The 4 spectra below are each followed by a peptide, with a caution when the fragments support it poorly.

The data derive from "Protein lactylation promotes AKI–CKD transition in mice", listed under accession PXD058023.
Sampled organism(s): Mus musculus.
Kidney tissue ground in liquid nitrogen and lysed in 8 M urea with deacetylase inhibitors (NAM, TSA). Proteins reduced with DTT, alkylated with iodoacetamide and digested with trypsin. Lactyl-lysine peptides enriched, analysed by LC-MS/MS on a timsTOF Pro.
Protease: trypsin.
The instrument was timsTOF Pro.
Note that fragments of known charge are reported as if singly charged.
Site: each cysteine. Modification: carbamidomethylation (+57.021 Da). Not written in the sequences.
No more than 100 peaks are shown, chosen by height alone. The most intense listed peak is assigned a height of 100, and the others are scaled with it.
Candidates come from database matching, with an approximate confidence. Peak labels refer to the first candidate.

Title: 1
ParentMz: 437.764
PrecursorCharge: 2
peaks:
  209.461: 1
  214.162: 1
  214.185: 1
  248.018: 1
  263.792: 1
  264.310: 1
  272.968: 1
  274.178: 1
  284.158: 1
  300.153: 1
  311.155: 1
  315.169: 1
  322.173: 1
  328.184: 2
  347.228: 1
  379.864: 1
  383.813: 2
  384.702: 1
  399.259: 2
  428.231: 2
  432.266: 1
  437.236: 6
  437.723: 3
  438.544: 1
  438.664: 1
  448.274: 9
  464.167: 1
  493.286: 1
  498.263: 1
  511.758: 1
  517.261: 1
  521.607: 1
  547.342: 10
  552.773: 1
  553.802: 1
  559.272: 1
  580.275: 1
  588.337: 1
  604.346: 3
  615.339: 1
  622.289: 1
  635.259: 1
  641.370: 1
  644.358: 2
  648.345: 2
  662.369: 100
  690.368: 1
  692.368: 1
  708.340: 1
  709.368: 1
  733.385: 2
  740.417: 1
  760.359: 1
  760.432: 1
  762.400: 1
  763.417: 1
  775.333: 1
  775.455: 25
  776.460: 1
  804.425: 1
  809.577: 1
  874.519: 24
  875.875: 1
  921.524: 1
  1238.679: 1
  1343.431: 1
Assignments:
| m/z | ion |
|---|---|
| 274.178 | y4(2+) |
| 328.184 | b3 |
| 347.228 | y2 |
| 448.274 | y3 |
| 547.342 | y4 |
| 644.358 | y5-H2O |
| 662.369 | y5 |
| 775.455 | y6 |
| 776.460 | y6 isotope |
| 874.519 | precursor |
Putative IDs: {"VLDVTK(lac)K": 0.65, "VLDVTKK(lac)": 0.05}

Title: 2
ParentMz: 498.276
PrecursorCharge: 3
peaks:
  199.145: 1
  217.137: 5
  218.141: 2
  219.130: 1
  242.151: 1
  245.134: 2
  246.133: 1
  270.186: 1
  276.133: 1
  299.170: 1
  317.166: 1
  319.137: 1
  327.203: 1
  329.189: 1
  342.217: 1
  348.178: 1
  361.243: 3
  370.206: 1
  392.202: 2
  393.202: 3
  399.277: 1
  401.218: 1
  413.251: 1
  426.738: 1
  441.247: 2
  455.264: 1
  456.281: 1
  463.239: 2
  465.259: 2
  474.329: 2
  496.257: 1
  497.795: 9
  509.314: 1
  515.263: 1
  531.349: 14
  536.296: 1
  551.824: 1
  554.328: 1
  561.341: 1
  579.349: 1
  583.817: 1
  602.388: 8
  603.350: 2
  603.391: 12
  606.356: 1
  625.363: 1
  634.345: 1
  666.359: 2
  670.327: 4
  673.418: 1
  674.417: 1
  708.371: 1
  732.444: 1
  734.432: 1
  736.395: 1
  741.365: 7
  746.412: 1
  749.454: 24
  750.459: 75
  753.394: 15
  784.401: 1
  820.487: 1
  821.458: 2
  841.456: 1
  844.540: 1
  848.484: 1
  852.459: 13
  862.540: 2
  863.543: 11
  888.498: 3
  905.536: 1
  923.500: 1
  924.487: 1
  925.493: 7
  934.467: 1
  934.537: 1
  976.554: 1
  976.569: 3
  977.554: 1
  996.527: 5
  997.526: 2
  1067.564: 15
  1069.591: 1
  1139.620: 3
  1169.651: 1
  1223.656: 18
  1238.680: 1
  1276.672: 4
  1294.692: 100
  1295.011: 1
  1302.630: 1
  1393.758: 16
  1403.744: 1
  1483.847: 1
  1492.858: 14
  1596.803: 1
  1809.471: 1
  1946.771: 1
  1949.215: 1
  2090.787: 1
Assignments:
| m/z | ion |
|---|---|
| 199.145 | b2 |
| 242.151 | int VAA |
| 299.170 | int AGVA |
| 319.137 | y2 |
| 327.203 | b4 |
| 465.259 | y13(3+) |
| 515.263 | y3-H2O |
| 583.817 | y10(2+) |
| 670.327 | y4 |
| 741.365 | y5 |
| 925.493 | y7 |
| 996.527 | y8 |
| 997.526 | y8 isotope |
| 1067.564 | y9 |
| 1223.656 | y11 |
| 1294.692 | y12 |
| 1393.758 | y13 |
Putative IDs: {"VVAGVAAALAHK(hib)YH": 0.90}

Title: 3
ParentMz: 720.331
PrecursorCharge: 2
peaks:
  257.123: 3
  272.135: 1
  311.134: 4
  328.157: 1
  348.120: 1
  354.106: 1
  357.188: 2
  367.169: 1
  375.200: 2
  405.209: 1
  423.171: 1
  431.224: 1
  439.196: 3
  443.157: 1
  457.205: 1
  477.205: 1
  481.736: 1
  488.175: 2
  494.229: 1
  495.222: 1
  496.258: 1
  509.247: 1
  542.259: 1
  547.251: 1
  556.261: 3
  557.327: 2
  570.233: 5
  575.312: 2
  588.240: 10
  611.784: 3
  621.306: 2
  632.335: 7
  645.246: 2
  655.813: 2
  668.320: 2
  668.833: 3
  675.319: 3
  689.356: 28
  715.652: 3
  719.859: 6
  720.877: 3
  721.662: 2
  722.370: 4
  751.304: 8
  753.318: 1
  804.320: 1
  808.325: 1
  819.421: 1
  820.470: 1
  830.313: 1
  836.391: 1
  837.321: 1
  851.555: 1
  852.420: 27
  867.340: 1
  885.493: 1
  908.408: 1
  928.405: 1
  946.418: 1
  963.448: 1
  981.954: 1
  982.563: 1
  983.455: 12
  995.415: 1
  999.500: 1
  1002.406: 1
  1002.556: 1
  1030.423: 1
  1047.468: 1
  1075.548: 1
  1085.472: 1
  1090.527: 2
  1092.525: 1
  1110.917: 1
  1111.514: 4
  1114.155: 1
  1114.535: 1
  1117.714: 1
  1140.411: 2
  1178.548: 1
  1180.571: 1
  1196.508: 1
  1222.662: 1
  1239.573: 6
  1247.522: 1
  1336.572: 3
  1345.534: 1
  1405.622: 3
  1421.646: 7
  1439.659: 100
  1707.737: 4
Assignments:
| m/z | ion |
|---|---|
| 257.123 | int QQ |
| 311.134 | b3-H2O |
| 357.188 | y3-H2O |
| 375.200 | y3 |
| 423.171 | int QMY |
| 439.196 | b4-H2O |
| 457.205 | b4 |
| 547.251 | y9-H2O(2+) |
| 556.261 | y9(2+) |
| 570.233 | b5-H2O |
| 575.312 | y4 |
| 588.240 | b5 |
| 611.784 | y10-NH3(2+) |
| 632.335 | y5 |
| 655.813 | y11(2+) |
| 689.356 | y6 |
| 751.304 | b6 |
| 808.325 | b7 |
| 852.420 | y7 |
| 983.455 | y8 |
| 1111.514 | y9 |
| 1239.573 | y10 |
| 1247.522 | b11-H2O |
| 1439.659 | precursor |
Putative IDs: {"EAQQMYGGK(lac)EAR": 0.90}

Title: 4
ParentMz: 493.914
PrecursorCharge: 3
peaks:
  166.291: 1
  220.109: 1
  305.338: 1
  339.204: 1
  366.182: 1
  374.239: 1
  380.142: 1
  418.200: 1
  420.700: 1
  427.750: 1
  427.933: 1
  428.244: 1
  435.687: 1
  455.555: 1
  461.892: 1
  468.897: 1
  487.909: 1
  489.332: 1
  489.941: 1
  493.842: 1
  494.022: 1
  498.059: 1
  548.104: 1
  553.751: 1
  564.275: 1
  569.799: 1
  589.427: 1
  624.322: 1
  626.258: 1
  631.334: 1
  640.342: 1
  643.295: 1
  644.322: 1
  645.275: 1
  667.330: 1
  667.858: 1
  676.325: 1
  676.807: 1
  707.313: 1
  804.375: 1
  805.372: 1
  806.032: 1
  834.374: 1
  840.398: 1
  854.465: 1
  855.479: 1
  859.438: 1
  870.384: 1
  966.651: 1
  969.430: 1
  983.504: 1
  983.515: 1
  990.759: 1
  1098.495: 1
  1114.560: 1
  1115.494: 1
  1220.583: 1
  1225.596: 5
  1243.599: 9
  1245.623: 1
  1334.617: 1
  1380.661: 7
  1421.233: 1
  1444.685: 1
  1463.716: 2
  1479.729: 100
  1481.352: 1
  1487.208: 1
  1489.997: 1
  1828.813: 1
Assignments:
| m/z | ion |
|---|---|
| 366.182 | b3 |
| 374.239 | y3 |
| 420.700 | b6(2+) |
| 487.909 | precursor-H2O(3+) |
| 553.751 | b8(2+) |
| 626.258 | b5 |
| 640.342 | y5 |
| 840.398 | b6 |
| 854.465 | y6 |
| 969.430 | b7 |
| 983.515 | y7 |
| 1114.560 | y8 |
| 1225.596 | y9-H2O |
| 1243.599 | y9 |
| 1380.661 | y10 |
| 1479.729 | precursor |
Putative IDs: {"VHEMEK(hib)EHLNK": 0.35}